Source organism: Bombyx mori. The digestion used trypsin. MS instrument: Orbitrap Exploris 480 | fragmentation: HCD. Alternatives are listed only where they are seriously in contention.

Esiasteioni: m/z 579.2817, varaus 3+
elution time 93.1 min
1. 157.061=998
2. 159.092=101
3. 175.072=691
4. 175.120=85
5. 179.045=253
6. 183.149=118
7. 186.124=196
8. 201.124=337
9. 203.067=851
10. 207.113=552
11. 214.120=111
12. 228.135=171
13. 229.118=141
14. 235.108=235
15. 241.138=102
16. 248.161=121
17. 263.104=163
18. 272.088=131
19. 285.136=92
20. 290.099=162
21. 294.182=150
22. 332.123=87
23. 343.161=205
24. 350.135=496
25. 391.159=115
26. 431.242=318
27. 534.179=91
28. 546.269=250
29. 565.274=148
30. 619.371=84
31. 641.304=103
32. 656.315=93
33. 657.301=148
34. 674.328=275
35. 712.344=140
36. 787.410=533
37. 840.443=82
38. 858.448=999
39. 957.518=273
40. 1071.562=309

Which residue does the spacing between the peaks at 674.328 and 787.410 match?
With a residue mass of 113.084, leucine or isoleucine (L/I) matches the gap of 113.082.

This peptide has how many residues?
Residue count: 15.

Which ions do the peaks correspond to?
a2 175.07 | int NV-CO 186.12 | int DL-CO 201.12 | b2 203.07 | int SF-CO 207.11 | int NV 214.12 | int LN 228.14 | int DL 229.12 | int SF 235.11 | int FD 263.10 | b3-H2O 272.09 | int HF 285.14 | b3 290.10 | y2 294.18 | int DSF-H2O 332.12 | int DLN 343.16 | int DSF 350.14 | y3 431.24 | y4 546.27 | y5-H2O 656.32 | y5-NH3 657.30 | y5 674.33 | y6 787.41 | y7-H2O 840.44 | y7 858.45 | y8 957.52 | y9 1071.56

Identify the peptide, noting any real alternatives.
1. SDSFDLNVALQDHFK [confident]

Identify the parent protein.
NECAP PHear domain-containing protein (A0A8R2LX44), residues 111 to 125.

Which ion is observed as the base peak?
The peak at m/z 858.448 is assigned to y7, which represents the last 7 residues (ALQDHFK), charge 1+.